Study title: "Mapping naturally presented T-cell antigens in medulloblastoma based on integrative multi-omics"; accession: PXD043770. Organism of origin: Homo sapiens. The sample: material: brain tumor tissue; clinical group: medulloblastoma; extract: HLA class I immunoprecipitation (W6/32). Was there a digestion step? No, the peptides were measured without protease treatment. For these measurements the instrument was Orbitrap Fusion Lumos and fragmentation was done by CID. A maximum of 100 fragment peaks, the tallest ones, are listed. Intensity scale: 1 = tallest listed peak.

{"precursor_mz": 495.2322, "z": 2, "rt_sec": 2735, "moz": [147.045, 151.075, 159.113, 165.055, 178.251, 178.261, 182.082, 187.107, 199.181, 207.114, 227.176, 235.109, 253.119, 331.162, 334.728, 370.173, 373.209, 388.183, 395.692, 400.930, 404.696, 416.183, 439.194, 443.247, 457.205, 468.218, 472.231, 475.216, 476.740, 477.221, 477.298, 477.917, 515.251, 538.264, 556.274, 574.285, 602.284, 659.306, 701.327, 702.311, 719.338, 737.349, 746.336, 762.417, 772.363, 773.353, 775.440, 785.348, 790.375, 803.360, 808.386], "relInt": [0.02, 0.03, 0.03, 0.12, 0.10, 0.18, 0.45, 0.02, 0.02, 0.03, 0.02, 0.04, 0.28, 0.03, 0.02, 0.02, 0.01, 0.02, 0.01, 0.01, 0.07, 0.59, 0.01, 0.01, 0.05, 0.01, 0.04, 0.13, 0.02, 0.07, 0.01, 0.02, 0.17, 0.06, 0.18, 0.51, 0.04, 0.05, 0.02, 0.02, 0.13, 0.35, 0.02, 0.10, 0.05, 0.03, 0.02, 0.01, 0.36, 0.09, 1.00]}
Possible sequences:
  SVGSGSVYAY [very strong]
Mods: none; Molecular formula: C44H64N10O16; Calculated monoisotopic mass: 988.4502 Da; Mass error: -0.3 ppm; Intensity explained: 80%; Bond coverage: 8 of 9; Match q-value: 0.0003; Source protein: Proteasome subunit beta type-5 (PSMB5, P28074); Order taken from the database: S1-V2
Annotated peaks: a2 at 159.113, y1 at 182.082, b2 at 187.107, y2-H2O at 235.109, y2 at 253.119, b4 at 331.162, b5-H2O at 370.173, b5 at 388.183, y3 at 416.183, b6-H2O at 457.205, b6 at 475.216, y4 at 515.251, b7-H2O at 556.274, b7 at 574.285, y5 at 602.284, y6 at 659.306, b8-H2O at 719.338, b8 at 737.349, y7 at 746.336, y8-H2O at 785.348, b9-H2O at 790.375, y8 at 803.360, b9 at 808.386